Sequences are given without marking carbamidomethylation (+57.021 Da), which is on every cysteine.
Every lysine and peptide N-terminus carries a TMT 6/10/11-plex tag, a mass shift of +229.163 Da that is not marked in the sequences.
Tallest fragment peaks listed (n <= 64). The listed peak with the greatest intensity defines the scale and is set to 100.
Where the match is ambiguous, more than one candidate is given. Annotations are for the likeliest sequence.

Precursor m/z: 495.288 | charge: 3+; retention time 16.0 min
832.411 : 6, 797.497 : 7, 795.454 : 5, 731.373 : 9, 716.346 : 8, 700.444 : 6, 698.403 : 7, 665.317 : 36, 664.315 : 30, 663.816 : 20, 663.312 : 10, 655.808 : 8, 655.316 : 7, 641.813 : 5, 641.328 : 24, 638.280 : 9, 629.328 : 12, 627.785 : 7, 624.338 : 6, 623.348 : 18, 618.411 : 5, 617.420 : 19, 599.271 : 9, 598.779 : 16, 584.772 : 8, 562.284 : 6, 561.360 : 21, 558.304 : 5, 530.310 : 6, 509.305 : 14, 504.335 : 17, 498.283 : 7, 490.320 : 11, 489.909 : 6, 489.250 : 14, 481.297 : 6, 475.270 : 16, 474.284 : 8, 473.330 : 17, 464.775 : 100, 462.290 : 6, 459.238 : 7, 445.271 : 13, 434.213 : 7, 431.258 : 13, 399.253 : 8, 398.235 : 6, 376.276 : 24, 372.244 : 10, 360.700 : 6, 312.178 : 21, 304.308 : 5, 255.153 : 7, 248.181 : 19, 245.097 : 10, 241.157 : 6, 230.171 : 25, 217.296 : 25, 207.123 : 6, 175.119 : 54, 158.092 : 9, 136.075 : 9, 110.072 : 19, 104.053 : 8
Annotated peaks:
mz,ion
104.053,imm M
110.072,imm H
230.171,cleaved tag
255.153,b3++
312.178,b4++
360.700,b5++
372.244,b2+
376.276,y1+
431.258,y5++
504.335,y2+
509.305,b3+
617.420,y3+
623.348,b4+
Top hit: AAHNPM[Oxidation]IQK, probability 0.99
PTMs: oxidation on M6
Theoretical neutral mass: 1482.8383 Da
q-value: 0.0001
From protein: Zinc finger protein 183 (Rnf113a2, A0A8I5ZN54)
Species: Rattus norvegicus
Stretches of unproven order: A1-A2

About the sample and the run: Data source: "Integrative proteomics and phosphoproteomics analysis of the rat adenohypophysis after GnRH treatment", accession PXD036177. Sample organism: Rattus norvegicus. Experimental condition: material: adenohypophysis; multiplexed conditions: negative control and GnRH (gonadorelin) treated. Protein cleavage by trypsin. Instrument: Q Exactive HF, HCD.